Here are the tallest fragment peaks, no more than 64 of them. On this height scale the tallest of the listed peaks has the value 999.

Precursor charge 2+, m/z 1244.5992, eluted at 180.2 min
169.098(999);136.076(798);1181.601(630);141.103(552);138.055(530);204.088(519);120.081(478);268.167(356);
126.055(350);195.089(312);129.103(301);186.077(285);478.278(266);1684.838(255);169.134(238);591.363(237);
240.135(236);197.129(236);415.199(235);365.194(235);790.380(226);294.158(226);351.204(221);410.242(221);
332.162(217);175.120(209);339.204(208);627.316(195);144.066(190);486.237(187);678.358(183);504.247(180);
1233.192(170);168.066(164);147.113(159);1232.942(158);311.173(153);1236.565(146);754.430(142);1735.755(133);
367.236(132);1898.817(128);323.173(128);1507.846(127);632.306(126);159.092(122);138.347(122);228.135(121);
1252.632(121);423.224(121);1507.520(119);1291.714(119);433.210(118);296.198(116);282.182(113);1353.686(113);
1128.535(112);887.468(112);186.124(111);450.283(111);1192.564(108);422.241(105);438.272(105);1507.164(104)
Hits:
1) HGVALLYSGEADENEIYGFFEK (strong)
Modified residues: none
Monoisotopic mass: 2487.1594 Da
Mass error: +9.8 ppm
Bonds covered: 10 of 21
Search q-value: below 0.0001
Organism: Bombyx mori
Observed mass: 2487.184 Da
Annotation:
- immonium F, 120.081
- y1-H2O, 129.103
- immonium Y, 136.076
- y1, 147.113
- b2, 195.089
- int GVA, 228.135
- b3, 294.158
- b4, 365.194
- y3, 423.224
- a5, 450.283
- b5, 478.278
- b6, 591.363
- y5, 627.316
- b7, 754.430
- y6, 790.380
- y9-H2O, 1128.535

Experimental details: Origin (species): Bombyx mori. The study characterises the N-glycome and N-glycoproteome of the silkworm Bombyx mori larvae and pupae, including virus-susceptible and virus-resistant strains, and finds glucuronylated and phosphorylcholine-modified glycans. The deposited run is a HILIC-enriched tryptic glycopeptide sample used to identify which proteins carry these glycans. Silkworm proteins, HILIC-enriched and trypsin-digested in solution (or gel bands in-gel digested), run on an Ultimate 3000 nano-HPLC with PepMap precolumn and a Q Exactive HF by LC-MS/MS. Experimental condition: extract: HILIC glycopeptide enrichment, trypsin in-solution digest. The digest was prepared with trypsin. Spectra from Q Exactive HF, fragmentation method HCD.